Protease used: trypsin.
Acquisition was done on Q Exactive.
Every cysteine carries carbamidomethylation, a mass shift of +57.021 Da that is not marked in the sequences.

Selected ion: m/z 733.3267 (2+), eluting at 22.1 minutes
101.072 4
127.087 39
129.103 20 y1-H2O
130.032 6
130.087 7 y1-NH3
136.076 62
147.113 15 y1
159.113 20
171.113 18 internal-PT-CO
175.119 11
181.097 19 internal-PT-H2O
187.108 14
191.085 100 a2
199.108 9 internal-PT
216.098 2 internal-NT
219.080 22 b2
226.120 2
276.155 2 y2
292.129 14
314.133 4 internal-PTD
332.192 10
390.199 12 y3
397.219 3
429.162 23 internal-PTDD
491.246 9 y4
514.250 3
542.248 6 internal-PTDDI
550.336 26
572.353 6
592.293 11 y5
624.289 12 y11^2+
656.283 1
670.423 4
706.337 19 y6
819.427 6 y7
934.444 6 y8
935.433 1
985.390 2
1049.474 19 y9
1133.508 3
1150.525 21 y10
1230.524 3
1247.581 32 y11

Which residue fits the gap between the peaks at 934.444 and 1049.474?
It works out to 115.030, which fits aspartate (D) (residue mass 115.027).

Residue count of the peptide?
Length: 13 residues.

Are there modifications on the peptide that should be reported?
Yes (oxidation on M1).

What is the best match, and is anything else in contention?
M[Oxidation]APTDDINTTNEK
ID confidence: high, 99%
Alternatives: -

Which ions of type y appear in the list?
y1, y2, y3, y4, y5, y6, y7, y8, y9, y10 and y11.

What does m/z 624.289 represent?
m/z 624.289 is identified as y11^2+, representing the last 11 residues (PTDDINTTNEK), charge 2+.